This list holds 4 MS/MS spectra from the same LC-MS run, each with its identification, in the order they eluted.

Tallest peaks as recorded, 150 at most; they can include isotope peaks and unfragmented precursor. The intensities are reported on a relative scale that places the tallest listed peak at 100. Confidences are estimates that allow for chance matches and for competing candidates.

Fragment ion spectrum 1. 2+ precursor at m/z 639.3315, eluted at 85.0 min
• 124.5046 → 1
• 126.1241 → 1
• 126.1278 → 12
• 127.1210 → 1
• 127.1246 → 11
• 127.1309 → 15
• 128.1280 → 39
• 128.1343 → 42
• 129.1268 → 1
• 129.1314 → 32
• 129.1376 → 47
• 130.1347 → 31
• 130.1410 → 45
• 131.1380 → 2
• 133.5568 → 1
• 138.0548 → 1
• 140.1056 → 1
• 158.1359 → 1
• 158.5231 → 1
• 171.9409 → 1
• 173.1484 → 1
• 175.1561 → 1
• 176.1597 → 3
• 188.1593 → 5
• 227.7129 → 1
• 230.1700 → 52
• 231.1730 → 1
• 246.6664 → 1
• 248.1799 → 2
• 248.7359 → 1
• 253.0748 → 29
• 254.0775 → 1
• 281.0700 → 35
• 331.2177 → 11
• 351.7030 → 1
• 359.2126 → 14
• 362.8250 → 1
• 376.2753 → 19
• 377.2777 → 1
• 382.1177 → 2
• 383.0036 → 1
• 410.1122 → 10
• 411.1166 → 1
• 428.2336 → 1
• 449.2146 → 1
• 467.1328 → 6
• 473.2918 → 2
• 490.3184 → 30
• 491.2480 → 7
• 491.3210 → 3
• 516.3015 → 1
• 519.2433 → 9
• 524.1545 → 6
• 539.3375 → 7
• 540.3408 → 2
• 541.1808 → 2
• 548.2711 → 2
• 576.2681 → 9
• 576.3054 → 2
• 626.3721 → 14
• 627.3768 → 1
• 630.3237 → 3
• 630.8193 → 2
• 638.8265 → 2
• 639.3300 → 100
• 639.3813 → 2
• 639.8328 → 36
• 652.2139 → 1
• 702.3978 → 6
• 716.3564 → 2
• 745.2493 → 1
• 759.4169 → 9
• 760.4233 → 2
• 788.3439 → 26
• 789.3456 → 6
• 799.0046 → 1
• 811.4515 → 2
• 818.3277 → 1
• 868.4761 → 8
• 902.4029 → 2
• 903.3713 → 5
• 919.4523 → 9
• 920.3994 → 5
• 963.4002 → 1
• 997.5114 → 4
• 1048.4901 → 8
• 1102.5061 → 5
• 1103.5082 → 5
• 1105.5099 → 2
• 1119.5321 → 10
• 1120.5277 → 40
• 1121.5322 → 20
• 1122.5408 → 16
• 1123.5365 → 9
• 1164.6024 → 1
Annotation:
| m/z | ion |
|---|---|
| 376.2753 | y1+ +K(+229.16) |
| 490.3184 | y2+ +N |
| 702.3978 | y4+ +PD |
| 351.7030 | y4++ |
| 759.4169 | y5+ +G |
| 919.4523 | y6+ +C(+57.02) |
| 359.2126 | b1+ +(+229.16)-E |
| 519.2433 | b2+ +C(+57.02) |
| 576.2681 | b3+ +G |
| 788.3439 | b5+ +PD |
| 473.2918 | y2-NH3+ |
| 331.2177 | a1+ |
| 491.2480 | a2+ |
| 548.2711 | a3+ |
| 630.3237 | parent-H2O++ |
| 639.3300 | parent++ |
| 230.1700 | intact tag |
| 126.1241 | reporter |
| 126.1278 | reporter |
| 127.1210 | reporter |
| 127.1246 | reporter |
| 127.1309 | reporter |
| 128.1280 | reporter |
| 128.1343 | reporter |
| 129.1268 | reporter |
| 129.1314 | reporter |
| 129.1376 | reporter |
| 130.1347 | reporter |
| 130.1410 | reporter |
| 131.1380 | reporter |
| 231.1730 | intact tag isotope |
| 377.2777 | y1+ isotope |
| 491.3210 | y2+ isotope |
| 639.8328 | parent++ isotope |
| 760.4233 | y5+ isotope |
| 789.3456 | b5+ isotope |
Best match: (+229.16)-EC(+57.02)GPDNK(+229.16)
ID confidence: 98%

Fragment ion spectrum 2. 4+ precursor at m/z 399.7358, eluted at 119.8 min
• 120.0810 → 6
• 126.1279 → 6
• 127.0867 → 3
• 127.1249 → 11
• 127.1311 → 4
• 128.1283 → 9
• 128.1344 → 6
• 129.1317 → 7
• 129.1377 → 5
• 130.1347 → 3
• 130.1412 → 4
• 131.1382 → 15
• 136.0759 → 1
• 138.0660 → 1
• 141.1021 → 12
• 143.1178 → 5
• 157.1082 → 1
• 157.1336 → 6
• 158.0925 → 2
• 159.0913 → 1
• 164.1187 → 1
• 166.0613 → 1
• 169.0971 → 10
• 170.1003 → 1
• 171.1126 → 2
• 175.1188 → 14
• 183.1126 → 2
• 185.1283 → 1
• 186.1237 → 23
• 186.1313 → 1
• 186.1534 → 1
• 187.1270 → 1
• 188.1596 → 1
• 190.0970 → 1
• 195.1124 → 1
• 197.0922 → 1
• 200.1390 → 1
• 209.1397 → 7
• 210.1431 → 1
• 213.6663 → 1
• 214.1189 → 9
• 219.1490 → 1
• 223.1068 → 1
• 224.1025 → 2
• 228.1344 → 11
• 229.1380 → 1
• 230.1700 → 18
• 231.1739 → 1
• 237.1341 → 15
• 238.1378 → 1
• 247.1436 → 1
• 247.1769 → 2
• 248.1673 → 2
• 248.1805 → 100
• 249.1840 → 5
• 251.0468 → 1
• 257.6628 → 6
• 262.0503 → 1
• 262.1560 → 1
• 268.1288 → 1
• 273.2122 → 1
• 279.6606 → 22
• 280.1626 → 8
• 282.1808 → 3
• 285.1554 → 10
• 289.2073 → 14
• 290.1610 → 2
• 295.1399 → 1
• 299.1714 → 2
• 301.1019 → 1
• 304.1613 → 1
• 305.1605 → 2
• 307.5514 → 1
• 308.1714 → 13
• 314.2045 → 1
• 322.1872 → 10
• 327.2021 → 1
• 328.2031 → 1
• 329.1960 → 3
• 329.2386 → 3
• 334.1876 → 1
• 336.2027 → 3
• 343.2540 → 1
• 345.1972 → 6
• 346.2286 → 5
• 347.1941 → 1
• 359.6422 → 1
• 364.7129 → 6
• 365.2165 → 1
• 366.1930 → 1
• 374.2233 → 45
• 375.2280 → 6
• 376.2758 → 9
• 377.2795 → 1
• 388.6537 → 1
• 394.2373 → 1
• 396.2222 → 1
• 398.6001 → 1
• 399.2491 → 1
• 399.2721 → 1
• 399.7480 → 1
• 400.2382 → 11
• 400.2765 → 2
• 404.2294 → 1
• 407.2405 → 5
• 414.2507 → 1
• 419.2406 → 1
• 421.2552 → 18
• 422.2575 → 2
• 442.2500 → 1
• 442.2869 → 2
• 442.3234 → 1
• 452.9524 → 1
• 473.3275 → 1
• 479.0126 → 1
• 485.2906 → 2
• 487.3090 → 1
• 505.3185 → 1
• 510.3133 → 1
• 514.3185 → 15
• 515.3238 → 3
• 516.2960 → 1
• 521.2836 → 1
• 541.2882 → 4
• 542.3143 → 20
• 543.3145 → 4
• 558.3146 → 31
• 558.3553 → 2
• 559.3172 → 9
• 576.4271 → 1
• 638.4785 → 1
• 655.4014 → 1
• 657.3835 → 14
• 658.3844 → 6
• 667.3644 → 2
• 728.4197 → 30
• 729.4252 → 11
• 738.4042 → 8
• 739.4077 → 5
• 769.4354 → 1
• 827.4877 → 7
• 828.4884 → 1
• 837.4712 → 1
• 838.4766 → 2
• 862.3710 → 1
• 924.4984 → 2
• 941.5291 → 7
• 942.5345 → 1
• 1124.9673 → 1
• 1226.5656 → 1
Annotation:
| m/z | ion |
|---|---|
| 175.1188 | y1+ +R |
| 322.1872 | y2+ +F |
| 421.2552 | y3+ +V |
| 558.3146 | y4+ +H |
| 279.6606 | y4++ |
| 657.3835 | y5+ +V |
| 329.1960 | y5++ |
| 728.4197 | y6+ +A |
| 364.7129 | y6++ |
| 827.4877 | y7+ +V |
| 414.2507 | y7++ |
| 941.5291 | y8+ +N |
| 374.2233 | b2+ +(+229.16)-GS |
| 542.3143 | b4+ +PA |
| 655.4014 | b5+ +I |
| 769.4354 | b6+ +N |
| 157.1082 | y1-H2O+ |
| 158.0925 | y1-NH3+ |
| 305.1605 | y2-NH3+ |
| 404.2294 | y3-NH3+ |
| 541.2882 | y4-NH3+ |
| 924.4984 | y8-NH3+ |
| 346.2286 | a2+ |
| 514.3185 | a4+ |
| 141.1021 | int. PA-CO |
| 143.1178 | int. VA-CO |
| 157.1336 | int. AI-CO |
| 169.0971 | int. PA |
| 171.1126 | int. VA |
| 185.1283 | int. AI |
| 186.1237 | int. NV-CO |
| 200.1390 | int. IN-CO |
| 209.1397 | int. VH-CO |
| 214.1189 | int. NV |
| 219.1490 | int. VF-CO |
| 228.1344 | int. IN |
| 237.1341 | int. VH |
| 247.1436 | int. VF |
| 282.1808 | int. PAI |
| 285.1554 | int. NVA |
| 299.1714 | int. AIN |
| 308.1714 | int. AVH |
| 327.2021 | int. INV |
| 336.2027 | int. VHV |
| 396.2222 | int. PAIN |
| 407.2405 | int. VAVH |
| 120.0810 | immonium F |
| 230.1700 | intact tag |
| 126.1279 | reporter |
| 127.1249 | reporter |
| 127.1311 | reporter |
| 128.1283 | reporter |
| 128.1344 | reporter |
| 129.1317 | reporter |
| 129.1377 | reporter |
| 130.1347 | reporter |
| 130.1412 | reporter |
| 131.1382 | reporter |
| 170.1003 | int. PA isotope |
| 187.1270 | int. NV-CO isotope |
| 210.1431 | int. VH-CO isotope |
| 229.1380 | int. IN isotope |
| 231.1739 | intact tag isotope |
| 238.1378 | int. VH isotope |
| 280.1626 | y4++ isotope |
| 365.2165 | y6++ isotope |
| 375.2280 | b2+ isotope |
| 422.2575 | y3+ isotope |
| 515.3238 | a4+ isotope |
| 543.3145 | b4+ isotope |
| 559.3172 | y4+ isotope |
| 658.3844 | y5+ isotope |
| 729.4252 | y6+ isotope |
| 828.4884 | y7+ isotope |
| 942.5345 | y8+ isotope |
Best match: (+229.16)-GSPAINVAVHVFR
ID confidence: 99%

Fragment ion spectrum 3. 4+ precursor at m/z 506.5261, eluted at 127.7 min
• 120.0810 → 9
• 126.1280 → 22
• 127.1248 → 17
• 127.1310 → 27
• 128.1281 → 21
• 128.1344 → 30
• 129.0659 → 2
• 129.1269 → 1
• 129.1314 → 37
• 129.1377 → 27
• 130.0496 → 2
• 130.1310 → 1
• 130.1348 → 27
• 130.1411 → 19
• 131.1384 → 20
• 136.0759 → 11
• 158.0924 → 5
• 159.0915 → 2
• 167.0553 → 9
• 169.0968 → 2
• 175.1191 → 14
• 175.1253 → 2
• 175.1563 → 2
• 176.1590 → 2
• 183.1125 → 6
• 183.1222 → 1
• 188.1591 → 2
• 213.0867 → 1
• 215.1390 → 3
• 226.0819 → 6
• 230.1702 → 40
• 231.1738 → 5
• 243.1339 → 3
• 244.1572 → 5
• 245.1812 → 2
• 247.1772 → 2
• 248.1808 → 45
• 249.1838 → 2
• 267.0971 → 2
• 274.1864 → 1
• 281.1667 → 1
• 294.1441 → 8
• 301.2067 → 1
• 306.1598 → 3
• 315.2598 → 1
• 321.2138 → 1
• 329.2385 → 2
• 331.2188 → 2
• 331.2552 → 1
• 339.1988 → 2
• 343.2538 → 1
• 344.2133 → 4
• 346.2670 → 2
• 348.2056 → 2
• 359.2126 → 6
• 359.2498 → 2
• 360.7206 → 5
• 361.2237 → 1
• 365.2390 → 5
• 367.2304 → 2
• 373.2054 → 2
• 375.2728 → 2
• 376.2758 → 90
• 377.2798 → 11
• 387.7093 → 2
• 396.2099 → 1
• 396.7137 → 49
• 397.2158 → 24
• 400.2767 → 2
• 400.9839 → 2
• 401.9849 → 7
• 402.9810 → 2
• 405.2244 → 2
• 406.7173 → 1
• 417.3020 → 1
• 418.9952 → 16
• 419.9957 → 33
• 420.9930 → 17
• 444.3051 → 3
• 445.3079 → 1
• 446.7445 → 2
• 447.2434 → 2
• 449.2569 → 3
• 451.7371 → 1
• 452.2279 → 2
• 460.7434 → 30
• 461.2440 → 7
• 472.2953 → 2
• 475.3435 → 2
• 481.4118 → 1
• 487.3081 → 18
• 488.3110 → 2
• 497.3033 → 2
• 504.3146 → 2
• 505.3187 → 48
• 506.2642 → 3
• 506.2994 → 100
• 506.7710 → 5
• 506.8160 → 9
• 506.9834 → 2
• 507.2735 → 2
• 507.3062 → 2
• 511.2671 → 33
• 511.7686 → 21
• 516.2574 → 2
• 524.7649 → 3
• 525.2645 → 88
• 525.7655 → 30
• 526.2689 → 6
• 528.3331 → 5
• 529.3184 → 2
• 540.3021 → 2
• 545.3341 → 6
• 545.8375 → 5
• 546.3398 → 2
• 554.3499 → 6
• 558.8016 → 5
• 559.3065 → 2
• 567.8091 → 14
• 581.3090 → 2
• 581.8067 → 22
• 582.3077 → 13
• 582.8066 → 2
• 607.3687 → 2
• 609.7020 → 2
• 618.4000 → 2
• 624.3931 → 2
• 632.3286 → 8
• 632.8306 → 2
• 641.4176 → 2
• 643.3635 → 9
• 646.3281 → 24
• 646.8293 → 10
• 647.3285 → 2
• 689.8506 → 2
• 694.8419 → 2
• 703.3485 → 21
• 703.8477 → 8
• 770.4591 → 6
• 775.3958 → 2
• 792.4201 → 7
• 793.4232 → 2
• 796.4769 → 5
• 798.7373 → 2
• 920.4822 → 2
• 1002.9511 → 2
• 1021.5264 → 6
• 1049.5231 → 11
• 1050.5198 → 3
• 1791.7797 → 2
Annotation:
| m/z | ion |
|---|---|
| 376.2758 | y1+ +K(+229.16) |
| 618.4000 | y3+ +LE |
| 339.1988 | b3++ +(+229.16)-RQY |
| 792.4201 | b4+ +D |
| 396.7137 | b4++ |
| 920.4822 | b5+ +Q |
| 460.7434 | b5++ |
| 1049.5231 | b6+ +E |
| 525.2645 | b6++ |
| 581.8067 | b7++ +I |
| 646.3281 | b8++ +E |
| 703.3485 | b9++ +N |
| 359.2498 | y1-NH3+ |
| 487.3081 | y2-H2O+ |
| 244.1572 | y2-H2O++ |
| 497.3033 | b2-NH3+ |
| 775.3958 | b4-NH3+ |
| 387.7093 | b4-H2O++ |
| 451.7371 | b5-H2O++ |
| 452.2279 | b5-NH3++ |
| 516.2574 | b6-H2O++ |
| 694.8419 | b9-NH3++ |
| 1021.5264 | a6+ |
| 215.1390 | int. EI-CO |
| 243.1339 | int. EI |
| 136.0759 | immonium Y |
| 230.1702 | intact tag |
| 126.1280 | reporter |
| 127.1248 | reporter |
| 127.1310 | reporter |
| 128.1281 | reporter |
| 128.1344 | reporter |
| 129.1269 | reporter |
| 129.1314 | reporter |
| 129.1377 | reporter |
| 130.1310 | reporter |
| 130.1348 | reporter |
| 130.1411 | reporter |
| 131.1384 | reporter |
| 231.1738 | intact tag isotope |
| 377.2798 | y1+ isotope |
| 397.2158 | b4++ isotope |
| 461.2440 | b5++ isotope |
| 488.3110 | y2-H2O+ isotope |
| 525.7655 | b6++ isotope |
| 526.2689 | b6++ 2nd isotope |
| 582.3077 | b7++ isotope |
| 582.8066 | b7++ 2nd isotope |
| 646.8293 | b8++ isotope |
| 647.3285 | b8++ 2nd isotope |
| 703.8477 | b9++ isotope |
| 793.4232 | b4+ isotope |
| 1050.5198 | b6+ isotope |
Best match: (+229.16)-RQYDQEIENLEK(+229.16)
ID confidence: 99%

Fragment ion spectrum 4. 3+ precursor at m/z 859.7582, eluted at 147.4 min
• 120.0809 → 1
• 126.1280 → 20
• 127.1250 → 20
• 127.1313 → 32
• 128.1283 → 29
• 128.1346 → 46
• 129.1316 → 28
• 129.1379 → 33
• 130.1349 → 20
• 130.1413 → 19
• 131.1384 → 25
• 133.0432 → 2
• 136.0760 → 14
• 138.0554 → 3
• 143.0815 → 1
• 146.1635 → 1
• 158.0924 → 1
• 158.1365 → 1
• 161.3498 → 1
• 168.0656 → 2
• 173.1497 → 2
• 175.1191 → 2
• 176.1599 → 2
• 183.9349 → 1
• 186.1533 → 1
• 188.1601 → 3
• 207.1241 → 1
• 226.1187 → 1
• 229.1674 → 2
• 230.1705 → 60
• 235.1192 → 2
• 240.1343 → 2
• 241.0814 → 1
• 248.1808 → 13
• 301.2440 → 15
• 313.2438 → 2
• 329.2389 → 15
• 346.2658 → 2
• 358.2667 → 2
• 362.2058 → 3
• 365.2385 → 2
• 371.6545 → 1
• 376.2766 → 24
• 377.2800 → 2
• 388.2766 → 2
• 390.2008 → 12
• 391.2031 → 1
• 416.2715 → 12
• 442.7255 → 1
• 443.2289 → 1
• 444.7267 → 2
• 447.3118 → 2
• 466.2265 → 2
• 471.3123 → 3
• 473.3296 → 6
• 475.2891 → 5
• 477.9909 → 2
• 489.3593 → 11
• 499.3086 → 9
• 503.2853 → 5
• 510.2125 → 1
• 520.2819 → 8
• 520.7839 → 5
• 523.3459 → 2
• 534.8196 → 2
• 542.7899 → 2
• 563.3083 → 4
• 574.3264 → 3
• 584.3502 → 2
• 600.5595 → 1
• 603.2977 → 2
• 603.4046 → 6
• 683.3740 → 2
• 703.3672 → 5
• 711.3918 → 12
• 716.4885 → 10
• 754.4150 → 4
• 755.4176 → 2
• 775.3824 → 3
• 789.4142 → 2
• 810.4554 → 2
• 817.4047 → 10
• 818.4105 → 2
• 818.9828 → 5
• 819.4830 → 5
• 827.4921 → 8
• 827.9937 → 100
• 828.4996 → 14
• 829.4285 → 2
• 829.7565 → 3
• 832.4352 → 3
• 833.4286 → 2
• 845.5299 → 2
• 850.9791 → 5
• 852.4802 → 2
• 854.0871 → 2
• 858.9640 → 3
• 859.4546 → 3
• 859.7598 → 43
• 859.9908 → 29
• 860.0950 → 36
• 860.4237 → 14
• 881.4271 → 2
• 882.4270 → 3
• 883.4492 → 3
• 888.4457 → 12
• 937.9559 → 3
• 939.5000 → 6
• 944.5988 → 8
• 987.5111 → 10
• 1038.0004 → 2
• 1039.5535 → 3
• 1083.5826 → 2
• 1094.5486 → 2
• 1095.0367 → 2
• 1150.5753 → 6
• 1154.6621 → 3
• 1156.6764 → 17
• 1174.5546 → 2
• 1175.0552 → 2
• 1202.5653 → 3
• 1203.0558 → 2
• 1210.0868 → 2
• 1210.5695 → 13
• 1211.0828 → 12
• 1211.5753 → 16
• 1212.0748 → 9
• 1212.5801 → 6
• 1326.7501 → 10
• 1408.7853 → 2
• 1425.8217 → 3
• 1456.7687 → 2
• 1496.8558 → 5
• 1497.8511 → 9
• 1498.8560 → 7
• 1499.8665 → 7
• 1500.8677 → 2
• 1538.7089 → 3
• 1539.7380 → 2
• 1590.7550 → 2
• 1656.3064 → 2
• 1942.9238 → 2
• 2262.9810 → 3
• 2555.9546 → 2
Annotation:
| m/z | ion |
|---|---|
| 376.2766 | y1+ +K(+229.16) |
| 523.3459 | y2+ +F |
| 683.3740 | y3+ +C(+57.02) |
| 754.4150 | y4+ +A |
| 883.4492 | y5+ +E |
| 1039.5535 | y6+ +R |
| 520.2819 | y6++ |
| 1590.7550 | y10+ |
| 937.9559 | y13++ +NAV |
| 1038.0004 | y15++ +AE |
| 1094.5486 | y16++ +L |
| 390.2008 | b1+ +(+229.16)-C(+57.02) |
| 503.2853 | b2+ +L |
| 574.3264 | b3+ +A |
| 703.3672 | b4+ +E |
| 817.4047 | b5+ +N |
| 888.4457 | b6+ +A |
| 987.5111 | b7+ +V |
| 1150.5753 | b8+ +Y |
| 1538.7089 | b11+ +LC(+57.02)D |
| 358.2667 | y1-H2O+ |
| 362.2058 | a1+ |
| 475.2891 | a2+ |
| 789.4142 | a5+ |
| 854.0871 | parent-NH3+++ |
| 859.7598 | parent+++ |
| 120.0809 | immonium F |
| 133.0432 | immonium C(cam) |
| 136.0760 | immonium Y |
| 230.1705 | intact tag |
| 126.1280 | reporter |
| 127.1250 | reporter |
| 127.1313 | reporter |
| 128.1283 | reporter |
| 128.1346 | reporter |
| 129.1316 | reporter |
| 129.1379 | reporter |
| 130.1349 | reporter |
| 130.1413 | reporter |
| 131.1384 | reporter |
| 377.2800 | y1+ isotope |
| 391.2031 | b1+ isotope |
| 520.7839 | y6++ isotope |
| 755.4176 | y4+ isotope |
| 818.4105 | b5+ isotope |
| 860.0950 | parent+++ isotope |
| 860.4237 | parent+++ 2nd isotope |
Best match: (+229.16)-C(+57.02)LAENAVYLC(+57.02)DREAC(+57.02)FK(+229.16)
ID confidence: 99%

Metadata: The sample analysed here came from Homo sapiens. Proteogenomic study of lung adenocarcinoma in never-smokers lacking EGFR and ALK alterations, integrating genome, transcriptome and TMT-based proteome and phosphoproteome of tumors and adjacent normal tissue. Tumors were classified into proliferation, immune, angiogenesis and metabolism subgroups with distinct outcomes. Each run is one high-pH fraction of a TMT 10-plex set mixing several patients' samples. Recorded for this sample: material: lung tissue; clinical group: never-smoker lung adenocarcinoma without EGFR or ALK alteration; extract: tryptic peptides, high-pH reversed-phase fraction, global proteome; fraction: 17. Proteins were cut into peptides with trypsin. Acquisition: HCD on Q Exactive.